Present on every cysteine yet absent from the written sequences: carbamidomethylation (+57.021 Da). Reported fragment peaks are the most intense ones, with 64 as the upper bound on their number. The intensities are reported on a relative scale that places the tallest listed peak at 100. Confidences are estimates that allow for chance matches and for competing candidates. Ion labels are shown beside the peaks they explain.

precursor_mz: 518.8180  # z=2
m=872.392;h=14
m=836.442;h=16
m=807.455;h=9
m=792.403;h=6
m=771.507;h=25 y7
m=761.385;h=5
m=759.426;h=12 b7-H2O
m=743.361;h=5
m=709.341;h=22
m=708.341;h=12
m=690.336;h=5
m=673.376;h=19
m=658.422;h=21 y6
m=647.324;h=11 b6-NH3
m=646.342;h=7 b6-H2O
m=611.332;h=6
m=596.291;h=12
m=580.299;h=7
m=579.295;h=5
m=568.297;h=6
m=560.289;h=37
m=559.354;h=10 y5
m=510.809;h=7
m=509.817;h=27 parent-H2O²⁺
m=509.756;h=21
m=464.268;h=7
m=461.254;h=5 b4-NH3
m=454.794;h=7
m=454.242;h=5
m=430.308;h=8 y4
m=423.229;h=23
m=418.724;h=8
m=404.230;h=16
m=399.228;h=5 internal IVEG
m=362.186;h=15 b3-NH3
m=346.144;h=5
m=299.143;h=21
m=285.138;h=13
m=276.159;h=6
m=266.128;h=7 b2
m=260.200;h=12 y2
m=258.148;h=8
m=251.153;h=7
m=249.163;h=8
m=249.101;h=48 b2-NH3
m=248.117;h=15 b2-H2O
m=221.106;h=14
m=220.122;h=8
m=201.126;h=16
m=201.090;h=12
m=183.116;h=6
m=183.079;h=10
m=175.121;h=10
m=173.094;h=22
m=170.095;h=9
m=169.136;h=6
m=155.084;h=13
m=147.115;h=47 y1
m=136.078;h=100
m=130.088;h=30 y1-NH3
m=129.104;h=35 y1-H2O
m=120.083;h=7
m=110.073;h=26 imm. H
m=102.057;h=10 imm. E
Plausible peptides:
* QHIVEGLIK: very high, 99%
PTMs: none; Molecular formula: C47H81N13O13; Calculated monoisotopic mass: 1035.6077 Da; Share of listed intensity explained: 39%; Backbone bonds with an ion: 6 of 8; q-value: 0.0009; Precursor neutral mass: 1035.621 Da

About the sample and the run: Sample conditions: material: bacterial cells; medium: meat simulation medium; time: exponential growth phase. The enzyme used for digestion was trypsin. Data were collected with HCD fragmentation on Q Exactive HF-X.